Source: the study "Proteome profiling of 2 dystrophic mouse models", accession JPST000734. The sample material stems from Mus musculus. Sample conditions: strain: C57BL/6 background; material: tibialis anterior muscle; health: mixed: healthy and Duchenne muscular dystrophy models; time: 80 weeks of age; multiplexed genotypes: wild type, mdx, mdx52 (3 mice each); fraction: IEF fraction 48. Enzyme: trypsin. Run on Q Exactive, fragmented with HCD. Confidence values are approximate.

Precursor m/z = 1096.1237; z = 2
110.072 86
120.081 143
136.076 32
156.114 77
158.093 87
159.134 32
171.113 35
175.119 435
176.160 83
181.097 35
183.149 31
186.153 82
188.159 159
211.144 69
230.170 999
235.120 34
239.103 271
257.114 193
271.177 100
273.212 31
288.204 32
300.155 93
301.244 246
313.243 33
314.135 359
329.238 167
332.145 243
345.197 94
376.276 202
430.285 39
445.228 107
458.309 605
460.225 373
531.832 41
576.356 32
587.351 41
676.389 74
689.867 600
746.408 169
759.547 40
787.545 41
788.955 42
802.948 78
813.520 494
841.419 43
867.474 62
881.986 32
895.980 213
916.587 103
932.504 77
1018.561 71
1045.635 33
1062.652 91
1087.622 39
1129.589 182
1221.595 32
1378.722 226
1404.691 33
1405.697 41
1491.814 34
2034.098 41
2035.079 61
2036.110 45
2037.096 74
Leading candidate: (+229.16)-VTK(+229.16)EEW(+31.99)DIIEGLIR 0.90
Calculated mass: 2190.2302 Da
Intensity explained: 60%
Backbone bonds with an ion: 12 of 13
Protein: 2,4-dienoyl-CoA reductase [(3E)-enoyl-CoA-producing], mitochondrial (Decr1, Q9CQ62)
Location: 317-330
Assignments:
y1-NH3: 158.093
internal-GL: 171.113
y1: 175.119
cleaved tag: 230.170
y2-NH3: 271.177
y2: 288.204
internal-IEG: 300.155
a1: 301.244
b1: 329.238
b2: 430.285
y4: 458.309
y5: 587.351
b7++: 689.867
b8++: 746.408
a3: 759.547
b3: 787.545
b9++: 802.948
y7: 813.520
b10++: 867.474
b11++: 895.980
b4: 916.587
b5: 1045.635
p-NH3++: 1087.622
y9-NH3: 1129.589
b7: 1378.722
y11: 1404.691
y11 isotope: 1405.697
b8: 1491.814